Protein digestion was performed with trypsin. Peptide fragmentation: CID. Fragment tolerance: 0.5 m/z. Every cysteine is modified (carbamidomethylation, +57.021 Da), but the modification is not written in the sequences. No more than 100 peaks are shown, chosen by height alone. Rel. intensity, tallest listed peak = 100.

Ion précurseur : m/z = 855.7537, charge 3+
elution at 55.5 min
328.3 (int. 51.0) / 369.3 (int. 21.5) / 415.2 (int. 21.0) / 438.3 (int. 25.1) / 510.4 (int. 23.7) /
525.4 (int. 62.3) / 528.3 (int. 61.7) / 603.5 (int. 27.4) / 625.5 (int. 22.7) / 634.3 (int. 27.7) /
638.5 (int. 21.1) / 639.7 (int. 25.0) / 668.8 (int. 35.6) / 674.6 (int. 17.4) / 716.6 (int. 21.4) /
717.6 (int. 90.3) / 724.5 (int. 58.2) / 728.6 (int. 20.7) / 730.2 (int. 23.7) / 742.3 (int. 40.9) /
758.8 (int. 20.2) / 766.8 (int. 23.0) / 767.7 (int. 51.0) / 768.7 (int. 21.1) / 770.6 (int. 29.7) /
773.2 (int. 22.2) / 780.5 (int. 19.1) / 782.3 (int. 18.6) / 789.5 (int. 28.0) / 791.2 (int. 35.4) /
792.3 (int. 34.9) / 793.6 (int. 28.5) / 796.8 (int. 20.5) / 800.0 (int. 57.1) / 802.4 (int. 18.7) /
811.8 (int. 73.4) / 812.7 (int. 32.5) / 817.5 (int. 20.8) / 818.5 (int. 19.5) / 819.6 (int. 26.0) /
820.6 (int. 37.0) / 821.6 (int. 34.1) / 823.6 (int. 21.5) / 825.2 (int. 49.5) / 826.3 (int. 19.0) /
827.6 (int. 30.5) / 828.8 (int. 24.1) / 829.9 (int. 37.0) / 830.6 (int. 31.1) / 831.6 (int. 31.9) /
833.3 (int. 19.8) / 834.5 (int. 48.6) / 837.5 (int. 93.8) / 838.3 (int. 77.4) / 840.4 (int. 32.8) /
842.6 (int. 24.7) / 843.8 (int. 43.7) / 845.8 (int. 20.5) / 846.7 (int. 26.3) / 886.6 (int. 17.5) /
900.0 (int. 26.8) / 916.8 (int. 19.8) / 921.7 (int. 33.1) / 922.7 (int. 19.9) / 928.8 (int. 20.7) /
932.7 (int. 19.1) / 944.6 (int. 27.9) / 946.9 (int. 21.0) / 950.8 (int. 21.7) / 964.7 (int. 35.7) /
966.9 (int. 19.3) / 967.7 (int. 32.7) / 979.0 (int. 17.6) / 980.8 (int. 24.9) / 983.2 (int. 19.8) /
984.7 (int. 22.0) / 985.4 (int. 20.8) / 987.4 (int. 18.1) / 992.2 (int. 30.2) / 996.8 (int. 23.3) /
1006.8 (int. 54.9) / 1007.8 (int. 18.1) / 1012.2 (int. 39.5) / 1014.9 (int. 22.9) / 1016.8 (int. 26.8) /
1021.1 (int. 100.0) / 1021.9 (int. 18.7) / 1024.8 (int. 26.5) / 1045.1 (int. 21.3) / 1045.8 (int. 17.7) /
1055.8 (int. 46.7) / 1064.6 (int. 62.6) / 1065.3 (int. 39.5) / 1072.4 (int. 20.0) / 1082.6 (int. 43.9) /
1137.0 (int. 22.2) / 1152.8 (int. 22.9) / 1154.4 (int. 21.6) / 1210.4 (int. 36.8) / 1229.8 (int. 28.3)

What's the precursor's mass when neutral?
A neutral mass of 2564.239 Da follows from (m/z − 1.00728) × 3.

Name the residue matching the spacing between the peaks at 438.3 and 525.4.
A difference of 87.1 is observed; it matches serine (S), residue mass 87.0.

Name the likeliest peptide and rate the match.
- RLGVM(+15.99)GSLGGFGGMFDLSELSYQK, probability 0.90
- RLGVMGSLGGFGGM(+15.99)FDLSELSYQK, probability 0.05
The doubt is over which residue is modified.

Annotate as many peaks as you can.
438.3 [y3] | 525.4 [y4] | 638.5 [y5] | 767.7 [y6] | 967.7 [y8] | 1082.6 [y9] | 1229.8 [y10] | 811.8 [y14²⁺] | 717.6 [b7] | 944.6 [b10] | 603.5 [b13²⁺] | 668.8 [b14²⁺] | 800.0 [b16²⁺] | 900.0 [b18²⁺] | 964.7 [b19²⁺] | 1021.1 [b20²⁺] | 1064.6 [b21²⁺] | 1210.4 [b23²⁺] | 768.7 [y6 iso1]